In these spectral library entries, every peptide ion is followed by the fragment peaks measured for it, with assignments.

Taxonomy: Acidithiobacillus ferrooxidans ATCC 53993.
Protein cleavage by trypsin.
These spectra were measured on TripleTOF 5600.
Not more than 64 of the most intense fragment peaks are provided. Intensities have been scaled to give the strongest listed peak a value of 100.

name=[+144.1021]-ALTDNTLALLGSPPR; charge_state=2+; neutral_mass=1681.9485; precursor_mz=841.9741
110.071[12],
145.113[25],
188.151[12] a1,
216.145[36] b1,
244.147[16],
291.210[14],
324.192[13],
329.237[12] b2,
337.164[11],
352.198[24] y3-NH3,
357.255[11],
369.220[20] y3,
386.259[14],
387.206[11],
430.265[15],
456.245[12] y4,
459.237[13],
489.243[12],
513.282[22] y5,
527.285[11] b4-H2O,
545.299[40] b4,
576.282[11],
588.329[12],
616.317[13],
617.349[20],
626.362[17] y6,
659.352[20] b5,
718.412[14],
739.443[25] y7,
742.379[31] b6-H2O,
747.336[13],
760.383[21] b6,
765.347[16],
774.388[13],
810.464[35] y8,
833.442[17],
845.481[30] a7,
855.437[11],
873.466[24] b7,
883.457[11],
923.552[30] y9,
927.487[19] b8-NH3,
944.481[36],
967.497[17],
984.543[13],
1024.603[27] y10,
1038.559[24],
1055.583[14],
1057.576[23] b9,
1103.606[12],
1120.631[14] y11-H2O,
1138.652[57] y11,
1170.647[16],
1189.628[13],
1253.681[49] y12,
1354.708[65] y13,
1359.721[12],
1449.772[14] y14-H2O,
1467.787[36] y14,
1517.739[11],
1521.834[11],
1538.854[79],
1682.936[100] precursor,
1719.960[11]
Confidence in the match: firm

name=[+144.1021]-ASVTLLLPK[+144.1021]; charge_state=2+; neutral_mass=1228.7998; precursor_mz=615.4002
110.073[5],
136.077[3],
145.112[13],
163.126[4],
187.104[4],
188.154[6] a1,
215.142[3],
216.152[9],
228.188[4],
247.127[3],
258.117[3],
260.133[6],
273.171[4],
285.170[3] b2-H2O,
291.216[28] y1,
301.201[5],
303.178[12] b2,
348.240[5],
358.226[4],
359.203[6],
374.253[12] a3,
383.228[4],
384.232[6] b3-H2O,
386.248[5],
387.243[3],
388.264[100] y2,
390.275[4],
401.234[4] internal-SVTL,
402.247[14] b3,
405.260[7],
415.243[10],
444.269[3],
459.271[8],
472.279[8],
473.291[8],
485.285[35] b4-H2O,
501.349[14] y3,
503.288[19] b4,
514.308[13],
518.338[8],
556.347[4],
572.343[6],
580.296[3],
585.350[6],
587.280[4],
588.372[4],
598.368[13] b5-H2O,
609.352[3],
627.364[5],
643.383[5],
655.375[4],
657.346[3],
670.404[6],
698.399[4],
723.419[3],
727.497[7],
729.456[16] b6,
813.448[4],
828.558[6] y6,
842.540[5] b7,
855.450[3],
1085.693[6],
1179.712[5],
1229.773[17]
Confidence in the match: firm

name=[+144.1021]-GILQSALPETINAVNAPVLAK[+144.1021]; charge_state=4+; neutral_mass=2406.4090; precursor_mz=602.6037
120.082[6],
145.111[8],
158.090[5] internal-NA-CO,
169.136[17],
174.136[6] a1,
186.088[6] internal-NA,
187.145[8],
197.125[8],
199.111[11],
202.131[15] b1,
227.103[30] internal-PE,
246.193[6],
284.124[6],
285.155[7] internal-NAV,
287.220[34] a2,
291.215[62] y1,
299.175[6],
301.200[6],
310.136[38] internal-PET-H2O,
311.149[8],
314.228[8],
315.214[60] b2,
328.147[35] internal-PET,
354.177[7],
362.250[88] y2,
372.208[6],
381.214[6],
388.238[6],
400.302[20] a3,
413.234[7],
423.218[7],
428.295[74] b3,
441.232[6] internal-LPET,
445.319[11],
448.196[7],
475.331[75] y3,
492.259[6],
528.354[14],
538.242[10],
555.272[9] internal-PETIN,
556.354[57] b4,
574.405[22] y4,
598.318[8],
608.322[7],
609.293[10],
613.378[6],
615.397[9],
625.373[100] b5-H2O,
626.334[25],
643.384[44] b5,
668.409[10],
671.456[50] y5,
679.386[6],
686.420[9],
689.329[9],
696.409[51] b6-H2O,
714.423[55] b6,
742.479[10] y6,
776.386[6],
802.416[7],
827.506[44] b7,
856.524[16] y7,
1136.636[6] b10-H2O,
1140.695[6] y10
Confidence in the match: firm

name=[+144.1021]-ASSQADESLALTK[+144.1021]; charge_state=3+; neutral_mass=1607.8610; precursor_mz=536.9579
110.074[17],
136.079[43],
145.113[28],
216.149[21] b1,
228.186[12],
237.124[20],
246.189[11],
291.218[98] y1,
301.199[14],
303.177[14] b2,
348.237[55],
358.221[18],
362.243[11],
363.203[11],
372.210[15],
374.246[10] y2-H2O,
389.228[10],
390.213[24] b3,
392.265[100] y2,
403.260[11],
405.269[10],
407.241[14],
408.239[10],
435.270[61],
487.324[16],
490.277[18] a4,
500.257[25] b4-H2O,
502.301[16],
505.343[25] y3,
516.316[13],
518.271[53] b4,
547.295[14],
558.357[11],
572.297[14],
576.377[64] y4,
589.301[49] b5,
598.329[18],
599.336[27],
617.382[10],
687.349[13],
689.429[19],
699.388[19],
704.331[72] b6,
713.379[12],
715.407[18],
776.439[15],
784.415[12],
788.433[11],
790.420[11],
833.384[12] b7,
834.384[21],
859.463[18],
902.391[13] b8-H2O,
903.392[35] b8-NH3,
920.398[10] b8,
921.405[22],
929.535[22],
1359.832[9],
1503.826[12],
1573.859[12],
1717.948[40],
1781.915[12],
1782.925[34],
1883.008[11]
Confidence in the match: firm